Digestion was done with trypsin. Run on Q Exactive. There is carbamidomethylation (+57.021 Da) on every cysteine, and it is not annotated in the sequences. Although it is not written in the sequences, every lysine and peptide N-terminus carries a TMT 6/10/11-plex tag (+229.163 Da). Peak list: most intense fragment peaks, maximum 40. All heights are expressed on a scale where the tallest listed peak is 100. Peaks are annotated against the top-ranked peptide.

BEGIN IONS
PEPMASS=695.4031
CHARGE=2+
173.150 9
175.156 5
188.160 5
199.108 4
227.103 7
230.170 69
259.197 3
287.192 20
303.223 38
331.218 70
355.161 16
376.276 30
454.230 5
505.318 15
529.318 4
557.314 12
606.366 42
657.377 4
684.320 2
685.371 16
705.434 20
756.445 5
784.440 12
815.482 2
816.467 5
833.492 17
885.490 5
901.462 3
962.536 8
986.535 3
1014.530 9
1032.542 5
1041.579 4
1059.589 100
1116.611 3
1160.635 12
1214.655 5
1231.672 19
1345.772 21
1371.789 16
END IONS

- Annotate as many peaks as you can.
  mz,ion
376.276,y1
505.318,y2
606.366,y3
705.434,y4
833.492,y5
962.536,y6
1059.589,y7
331.218,b1
557.314,b3
685.371,b4
784.440,b5
885.490,b6
1014.530,b7
815.482,y5-H2O
816.467,y5-NH3
1041.579,y7-H2O
303.223,a1
529.318,a3
657.377,a4
756.445,a5
986.535,a7
199.108,int PE-CO
227.103,int PE
355.161,int PEQ
454.230,int PEQV
684.320,int PEQVTE
230.170,cleaved tag

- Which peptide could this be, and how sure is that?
  TPEQVTEK (firm)

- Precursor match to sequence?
  The theoretical value, m/z 695.4031, yields a relative error of 0.0 ppm.

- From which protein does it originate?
  Acid sugar phosphatase (nagD, Q99VE8), residues 49 to 56.